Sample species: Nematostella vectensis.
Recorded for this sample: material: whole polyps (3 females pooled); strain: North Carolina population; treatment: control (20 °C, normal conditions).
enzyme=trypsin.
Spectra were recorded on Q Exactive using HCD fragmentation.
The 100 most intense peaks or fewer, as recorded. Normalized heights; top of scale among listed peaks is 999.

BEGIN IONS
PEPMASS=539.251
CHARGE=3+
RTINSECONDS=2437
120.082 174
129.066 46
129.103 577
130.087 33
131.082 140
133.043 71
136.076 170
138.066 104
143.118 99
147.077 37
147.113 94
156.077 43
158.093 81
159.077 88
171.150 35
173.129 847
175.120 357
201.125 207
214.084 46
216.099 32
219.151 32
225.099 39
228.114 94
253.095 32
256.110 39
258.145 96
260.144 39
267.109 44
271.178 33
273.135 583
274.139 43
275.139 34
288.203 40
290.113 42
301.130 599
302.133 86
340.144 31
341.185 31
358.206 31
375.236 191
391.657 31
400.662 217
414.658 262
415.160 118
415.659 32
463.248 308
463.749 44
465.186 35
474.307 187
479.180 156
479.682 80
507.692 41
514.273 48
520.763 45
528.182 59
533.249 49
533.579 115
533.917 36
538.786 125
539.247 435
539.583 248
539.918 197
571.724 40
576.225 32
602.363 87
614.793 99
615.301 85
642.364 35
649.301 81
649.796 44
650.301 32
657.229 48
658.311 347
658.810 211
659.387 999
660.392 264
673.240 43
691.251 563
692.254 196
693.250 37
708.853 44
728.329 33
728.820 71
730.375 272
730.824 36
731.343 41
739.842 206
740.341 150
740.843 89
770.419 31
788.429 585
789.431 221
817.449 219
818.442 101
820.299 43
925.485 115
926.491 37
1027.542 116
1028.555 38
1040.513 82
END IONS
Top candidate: HYSGMDHEGQVSLR
Confidence in the match: 99%
Theoretical neutral mass: 1614.7209 Da; Bonds covered: 12 of 13; From protein: Uncharacterized protein (NEMVEDRAFT_v1g243682, A7S917); Protein positions: 268-281; Taxon: Nematostella vectensis; Measured neutral mass: 1614.731 Da; Order not fixed by the main ion series: G4-M5
Fragment annotation:
- immonium Y, 136.076
- y(1)-NH3, 158.093
- int. SL-CO, 173.129
- y(1), 175.120
- int. SL, 201.125
- int. DH-CO, 225.099
- int. DH, 253.095
- int. HE, 267.109
- y(2)-NH3, 271.178
- a(2), 273.135
- a(2) isotope, 274.139
- y(2), 288.203
- b(2), 301.130
- b(2) isotope, 302.133
- y(3)-NH3, 358.206
- y(3), 375.236
- b(7)++, 414.658
- b(7)++ isotope, 415.160
- b(7)++ 2nd isotope, 415.659
- y(8)++, 463.248
- y(8)++ isotope, 463.749
- y(4), 474.307
- b(8)++, 479.180
- b(8)++ isotope, 479.682
- b(9)++, 507.692
- y(9)++, 520.763
- p-H2O+++, 533.249
- p-NH3+++, 533.579
- p-NH3+++ isotope, 533.917
- p+++, 539.247
- p+++ isotope, 539.583
- p+++ 2nd isotope, 539.918
- b(10)++, 571.724
- b(5), 576.225
- y(5), 602.363
- y(11)++, 614.793
- y(6)-NH3, 642.364
- y(12)-H2O++, 649.301
- y(12)++, 658.311
- y(12)++ isotope, 658.810
- y(6), 659.387
- y(6) isotope, 660.392
- b(6)-H2O, 673.240
- b(6), 691.251
- b(6) isotope, 692.254
- y(13)++, 739.842
- y(13)++ isotope, 740.341
- y(13)++ 2nd isotope, 740.843
- y(7)-H2O, 770.419
- y(7), 788.429
- y(7) isotope, 789.431
- y(8), 925.485
- y(8) isotope, 926.491
- y(9), 1040.513